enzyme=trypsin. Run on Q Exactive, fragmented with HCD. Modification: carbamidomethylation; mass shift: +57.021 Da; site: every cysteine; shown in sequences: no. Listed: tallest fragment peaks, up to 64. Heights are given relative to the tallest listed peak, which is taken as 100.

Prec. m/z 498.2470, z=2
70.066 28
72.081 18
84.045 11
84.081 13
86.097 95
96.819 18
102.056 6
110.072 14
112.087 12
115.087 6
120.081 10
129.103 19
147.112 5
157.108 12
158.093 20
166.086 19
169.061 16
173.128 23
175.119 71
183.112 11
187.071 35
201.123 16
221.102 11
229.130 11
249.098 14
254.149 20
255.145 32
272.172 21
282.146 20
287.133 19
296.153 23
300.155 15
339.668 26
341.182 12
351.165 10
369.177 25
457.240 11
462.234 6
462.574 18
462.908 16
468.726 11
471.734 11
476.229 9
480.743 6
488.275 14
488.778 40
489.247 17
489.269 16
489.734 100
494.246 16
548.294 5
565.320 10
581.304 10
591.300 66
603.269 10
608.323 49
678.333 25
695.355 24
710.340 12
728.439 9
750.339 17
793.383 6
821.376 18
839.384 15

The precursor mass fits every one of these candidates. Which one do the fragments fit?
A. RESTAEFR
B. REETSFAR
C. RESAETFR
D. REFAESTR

Best fit: B

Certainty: 99%
What each peak is: 84.045 -> immonium E-H2O, 102.056 -> immonium E, 112.087 -> immonium R-NH3, 120.081 -> immonium F, 157.108 -> y1-H2O+, 158.093 -> y1-NH3+, 175.119 -> y1+, 229.130 -> y2-NH3+, 282.146 -> y5-H2O++, 489.247 -> prec-H2O++, 489.734 -> prec-NH3++, 581.304 -> y5+, 603.269 -> b5+, 710.340 -> y6+, 750.339 -> b6+, 793.383 -> a7+, 821.376 -> b7+, 839.384 -> y7+